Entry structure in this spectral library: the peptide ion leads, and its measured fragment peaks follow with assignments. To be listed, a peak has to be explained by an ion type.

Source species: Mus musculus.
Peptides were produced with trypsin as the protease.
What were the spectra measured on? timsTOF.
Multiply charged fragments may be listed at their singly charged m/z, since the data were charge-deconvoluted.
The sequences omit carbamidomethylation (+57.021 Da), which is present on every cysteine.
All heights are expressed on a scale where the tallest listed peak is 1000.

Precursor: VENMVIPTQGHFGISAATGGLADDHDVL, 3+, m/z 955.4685
201.123 ... 160 [a2],
218.096 ... 46 [int. NM-CO],
229.118 ... 198 [b2],
244.093 ... 60 [int. EN],
246.091 ... 131 [int. NM],
253.093 ... 43 [int. DH],
343.161 ... 428 [b3],
345.160 ... 239 [int. NMV],
375.133 ... 79 [int. ENM],
446.206 ... 71 [a4],
457.175 ... 74 [b4-NH3],
458.240 ... 44 [int. NMVI],
474.201 ... 274 [b4],
483.258 ... 103 [y4],
521.247 ... 84 [int. PTQGH],
545.276 ... 60 [a5],
556.245 ... 82 [b5-NH3],
573.269 ... 167 [b5],
598.284 ... 82 [y5],
668.320 ... 147 [b12-H2O^2+],
686.358 ... 53 [b6],
713.306 ... 41 [y6],
784.349 ... 65 [y7],
1011.470 ... 179 [y10],
1112.513 ... 114 [y11],
1183.561 ... 93 [y12],
1341.631 ... 178 [y14],
1511.736 ... 126 [y16],
1658.800 ... 98 [y17],
1795.860 ... 40 [y18],
1910.923 ... 102 [b19],
1962.907 ... 39 [y20-H2O],
2161.030 ... 382 [y22-H2O],
2179.042 ... 1000 [y22],
2274.119 ... 102 [y23-H2O],
2292.125 ... 426 [y23],
2391.182 ... 102 [y24]
Assignment confidence: 99%